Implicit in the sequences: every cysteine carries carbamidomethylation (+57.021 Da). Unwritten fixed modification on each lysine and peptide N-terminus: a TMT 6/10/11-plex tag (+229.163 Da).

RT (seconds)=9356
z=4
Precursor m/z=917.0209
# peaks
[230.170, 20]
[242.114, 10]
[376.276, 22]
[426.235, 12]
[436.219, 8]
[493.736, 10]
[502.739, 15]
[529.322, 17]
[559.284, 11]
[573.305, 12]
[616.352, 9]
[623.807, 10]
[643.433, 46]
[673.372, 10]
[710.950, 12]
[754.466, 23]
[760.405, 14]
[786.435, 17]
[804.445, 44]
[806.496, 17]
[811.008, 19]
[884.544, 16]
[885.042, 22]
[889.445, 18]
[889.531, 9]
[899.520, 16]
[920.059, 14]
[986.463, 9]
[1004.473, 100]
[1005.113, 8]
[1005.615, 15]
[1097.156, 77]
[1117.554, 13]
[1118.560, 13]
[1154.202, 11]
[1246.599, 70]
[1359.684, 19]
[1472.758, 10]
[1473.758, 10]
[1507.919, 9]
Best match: GIESGSEDLEILPSGLAFISSGLKYPGIK (confident)
Chemical formula: C159[13C]12H277N34[15N]3O50; Explained intensity: 82%; Backbone bonds with an ion: 19 of 28; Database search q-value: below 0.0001; Protein match: Paraoxonase (PON1, A0ABI7WBS0); Protein positions: 47-75; Protein's organism: Felis catus
Peak annotations: whole tag (230.170) | int(PSG) (242.114) | y1 (376.276) | int(PSGLA) (426.235) | b3 (529.322) | int(PSGLAF) (573.305) | b4 (616.352) | y4 (643.433) | b5 (673.372) | y9++ (710.950) | y10++ (754.466) | b6 (760.405) | y5 (806.496) | y11++ (811.008) | y12++ (884.544) | y12++ 13C (885.042) | b7 (889.445) | y13++ (920.059) | b8-H2O (986.463) | b8 (1004.473) | y15++ (1005.113) | y15++ 13C (1005.615) | y17++ (1097.156) | b9 (1117.554) | b9 13C (1118.560) | b10 (1246.599) | b11 (1359.684) | b12 (1472.758) | b12 13C (1473.758) | y10 (1507.919)

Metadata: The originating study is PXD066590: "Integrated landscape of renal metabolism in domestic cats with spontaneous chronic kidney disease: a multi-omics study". Derived from Felis catus. Enzymatic digestion was performed using trypsin. Instrument of acquisition: Orbitrap Fusion Lumos.